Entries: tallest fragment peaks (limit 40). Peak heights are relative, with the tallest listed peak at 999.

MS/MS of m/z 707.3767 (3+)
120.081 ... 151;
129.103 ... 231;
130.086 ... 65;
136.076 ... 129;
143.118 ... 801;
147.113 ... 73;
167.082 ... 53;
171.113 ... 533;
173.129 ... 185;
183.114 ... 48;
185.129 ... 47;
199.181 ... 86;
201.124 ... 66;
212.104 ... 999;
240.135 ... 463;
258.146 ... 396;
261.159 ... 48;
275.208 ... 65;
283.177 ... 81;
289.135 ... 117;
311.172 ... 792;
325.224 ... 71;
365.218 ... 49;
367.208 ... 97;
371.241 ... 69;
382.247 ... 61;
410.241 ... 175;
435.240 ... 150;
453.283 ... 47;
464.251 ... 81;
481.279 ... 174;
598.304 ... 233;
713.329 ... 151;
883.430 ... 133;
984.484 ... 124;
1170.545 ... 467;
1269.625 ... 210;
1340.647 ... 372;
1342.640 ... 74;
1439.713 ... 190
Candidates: {"GLSLPNVVAVGETGLDYC(cam)KK": 0.99}
PTMs: carbamidomethylation on C18
Chemical formula: C93H154N24O30S
Calculated mass: 2119.0983 Da
Precursor mass error: +4.7 ppm
Cleavages seen: 13 of 19
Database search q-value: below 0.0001
From protein: Hydrolase, TatD family (FUT82_06230, A0A0B7GR35)
Assignments: y1-18 at 129.10, y1-17 at 130.09, immonium Y at 136.08, a2 at 143.12, y1 at 147.11, b2 at 171.11, int(LS-28) at 173.13, int(LS-18) at 183.11, int(LS) at 201.12, int(PN) at 212.10, b3-18 at 240.14, b3 at 258.15, y2 at 275.21, int(C(cam)K) at 289.14, int(PNV) at 311.17, int(PNVV) at 410.24, y3 at 435.24, int(PNVVA) at 481.28, y4 at 598.30, y5 at 713.33, y7 at 883.43, y8 at 984.48, y10 at 1170.55, y11 at 1269.63, y12 at 1340.65, y13 at 1439.71

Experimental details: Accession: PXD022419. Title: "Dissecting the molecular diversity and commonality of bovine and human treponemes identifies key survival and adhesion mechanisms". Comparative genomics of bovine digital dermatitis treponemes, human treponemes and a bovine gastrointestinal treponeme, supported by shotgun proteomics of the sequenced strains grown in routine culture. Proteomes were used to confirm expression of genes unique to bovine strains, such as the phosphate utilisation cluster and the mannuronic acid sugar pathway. Experimental condition: material: cell pellet. The peptides result from digestion with trypsin. The mass spectrometer used for acquisition was Q Exactive.